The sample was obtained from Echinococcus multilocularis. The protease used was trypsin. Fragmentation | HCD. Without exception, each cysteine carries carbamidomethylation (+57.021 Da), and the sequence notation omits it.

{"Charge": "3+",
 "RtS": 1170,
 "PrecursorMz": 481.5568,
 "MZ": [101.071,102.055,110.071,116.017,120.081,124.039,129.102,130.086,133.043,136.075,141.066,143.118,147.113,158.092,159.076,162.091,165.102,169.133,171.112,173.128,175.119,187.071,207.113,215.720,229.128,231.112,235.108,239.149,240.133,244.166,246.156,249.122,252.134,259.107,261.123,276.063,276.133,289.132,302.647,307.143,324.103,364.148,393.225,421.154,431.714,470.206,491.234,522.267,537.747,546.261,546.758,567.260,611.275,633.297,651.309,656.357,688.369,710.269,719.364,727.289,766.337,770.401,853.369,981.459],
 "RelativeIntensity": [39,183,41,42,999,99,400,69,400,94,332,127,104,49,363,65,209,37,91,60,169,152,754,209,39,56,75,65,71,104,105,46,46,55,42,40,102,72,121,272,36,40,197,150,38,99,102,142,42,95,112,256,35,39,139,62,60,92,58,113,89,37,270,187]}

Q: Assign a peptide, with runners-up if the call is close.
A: GEFQKSDEEFAR - 99%

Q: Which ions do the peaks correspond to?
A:
ion	m/z
imm. F	120.081
a2	159.076
y7	853.369
y3	393.225
y8	981.459
imm. E	102.055
y1	175.119
b2	187.071
y4	522.267
y5	651.309
y9-H2O++ isotope	546.758
y2	246.156
y8++	491.234
y9-H2O++	546.261
y6	766.337
y1-NH3	158.092
imm. Q	101.071
y2-NH3	229.128
y5-H2O	633.297

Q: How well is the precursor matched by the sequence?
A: The computed m/z is 481.5564; the error is therefore +0.8 ppm.

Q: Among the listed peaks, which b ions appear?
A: b2.